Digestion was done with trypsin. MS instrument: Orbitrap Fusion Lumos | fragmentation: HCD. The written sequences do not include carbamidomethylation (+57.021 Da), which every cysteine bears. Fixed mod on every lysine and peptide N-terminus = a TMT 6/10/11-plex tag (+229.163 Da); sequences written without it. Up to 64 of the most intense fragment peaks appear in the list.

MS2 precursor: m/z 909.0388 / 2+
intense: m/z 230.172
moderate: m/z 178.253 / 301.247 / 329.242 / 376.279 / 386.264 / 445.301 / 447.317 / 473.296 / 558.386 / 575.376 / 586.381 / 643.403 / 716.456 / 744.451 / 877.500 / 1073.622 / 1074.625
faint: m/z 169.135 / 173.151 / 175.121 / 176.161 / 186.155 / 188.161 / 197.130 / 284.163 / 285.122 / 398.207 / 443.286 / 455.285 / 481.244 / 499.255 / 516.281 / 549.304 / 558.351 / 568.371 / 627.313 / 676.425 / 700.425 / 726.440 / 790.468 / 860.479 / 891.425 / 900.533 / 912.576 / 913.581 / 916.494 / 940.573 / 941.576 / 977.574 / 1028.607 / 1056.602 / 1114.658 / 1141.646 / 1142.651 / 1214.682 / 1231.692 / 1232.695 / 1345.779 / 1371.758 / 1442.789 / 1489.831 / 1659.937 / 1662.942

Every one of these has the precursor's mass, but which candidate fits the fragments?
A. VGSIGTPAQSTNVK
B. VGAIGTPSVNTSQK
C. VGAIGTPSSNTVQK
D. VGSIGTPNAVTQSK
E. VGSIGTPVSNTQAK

Answer: E

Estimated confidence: confident
Matched peaks:
169.135 internal PV-CO
197.130 internal PV
230.172 tag ion
284.163 internal PVS
301.247 a1
329.242 b1
376.279 y1
386.264 b2
398.207 internal PVSN
445.301 a3
447.317 y2
455.285 b3-H2O
473.296 b3
499.255 internal PVSNT
558.351 y3-NH3
558.386 a4
568.371 b4-H2O
575.376 y3
586.381 b4
627.313 internal PVSNTQ
643.403 b5
676.425 y4
716.456 a6
726.440 b6-H2O
744.451 b6
790.468 y5
860.479 y6-NH3
877.500 y6
900.533 p-NH3^2
912.576 a8
940.573 b8
941.576 b8 13C
1056.602 y8-NH3
1073.622 y8
1074.625 y8 13C
1141.646 b10
1231.692 y10